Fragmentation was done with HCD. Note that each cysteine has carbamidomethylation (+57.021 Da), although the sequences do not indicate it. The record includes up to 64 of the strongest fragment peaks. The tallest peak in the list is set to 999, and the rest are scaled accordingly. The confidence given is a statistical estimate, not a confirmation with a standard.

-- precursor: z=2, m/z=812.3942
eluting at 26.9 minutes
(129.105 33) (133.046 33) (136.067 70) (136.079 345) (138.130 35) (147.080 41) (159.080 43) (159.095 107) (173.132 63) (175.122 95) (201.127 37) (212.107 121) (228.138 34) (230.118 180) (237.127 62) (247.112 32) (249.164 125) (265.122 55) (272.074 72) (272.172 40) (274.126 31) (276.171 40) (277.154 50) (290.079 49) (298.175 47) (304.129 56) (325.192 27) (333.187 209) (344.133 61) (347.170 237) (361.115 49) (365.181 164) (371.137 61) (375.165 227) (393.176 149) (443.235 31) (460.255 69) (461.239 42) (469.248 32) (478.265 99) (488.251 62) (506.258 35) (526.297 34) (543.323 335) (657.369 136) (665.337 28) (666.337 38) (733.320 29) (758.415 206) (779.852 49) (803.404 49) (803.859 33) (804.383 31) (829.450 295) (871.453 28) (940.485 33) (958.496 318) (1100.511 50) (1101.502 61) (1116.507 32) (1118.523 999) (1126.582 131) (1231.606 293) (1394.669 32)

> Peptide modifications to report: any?
None.

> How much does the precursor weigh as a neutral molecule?
1622.774 Da; that is (m/z − 1.00728) times 2.

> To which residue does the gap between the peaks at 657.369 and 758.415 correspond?
Delta = 101.046; match: threonine (T) (residue mass 101.048).

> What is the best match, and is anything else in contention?
AGTYICEATNPIGTR 0.99

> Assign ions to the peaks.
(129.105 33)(unassigned) (133.046 33)(unassigned) (136.067 70)(unassigned) (136.079 345)(unassigned) (138.130 35)(unassigned) (147.080 41)(unassigned) (159.080 43)(unassigned) (159.095 107)(unassigned) (173.132 63)(unassigned) (175.122 95)(unassigned) (201.127 37)(unassigned) (212.107 121)(unassigned) (228.138 34)(unassigned) (230.118 180)(unassigned) (237.127 62)(unassigned) (247.112 32)(unassigned) (249.164 125)(unassigned) (265.122 55)(unassigned) (272.074 72)(unassigned) (272.172 40)(unassigned) (274.126 31)(unassigned) (276.171 40)(unassigned) (277.154 50)(internal YI) (290.079 49)(internal CE) (298.175 47)(unassigned) (304.129 56)(unassigned) (325.192 27)(unassigned) (333.187 209)(y3) (344.133 61)(unassigned) (347.170 237)(unassigned) (361.115 49)(internal CEA) (365.181 164)(a4) (371.137 61)(unassigned) (375.165 227)(b4-H2O) (393.176 149)(b4) (443.235 31)(unassigned) (460.255 69)(unassigned) (461.239 42)(unassigned) (469.248 32)(unassigned) (478.265 99)(a5) (488.251 62)(b5-H2O) (506.258 35)(b5) (526.297 34)(y5-NH3) (543.323 335)(y5) (657.369 136)(y6) (665.337 28)(unassigned) (666.337 38)(unassigned) (733.320 29)(unassigned) (758.415 206)(y7) (779.852 49)(unassigned) (803.404 49)(unassigned) (803.859 33)(unassigned) (804.383 31)(unassigned) (829.450 295)(y8) (871.453 28)(unassigned) (940.485 33)(y9-H2O) (958.496 318)(y9) (1100.511 50)(y10-H2O) (1101.502 61)(y10-NH3) (1116.507 32)(unassigned) (1118.523 999)(y10) (1126.582 131)(unassigned) (1231.606 293)(y11) (1394.669 32)(y12)

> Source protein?
Nectin-1 (NECTIN1, Q15223), residues 311 to 325.

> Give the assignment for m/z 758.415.
The peak at m/z 758.415 is the ion y7, which here means the last 7 residues (TNPIGTR), charge 1+.

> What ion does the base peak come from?
The signal at m/z 1118.523 is annotated y10: the last 10 residues (CEATNPIGTR), charge 1+.

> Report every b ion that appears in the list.
b4 and b5.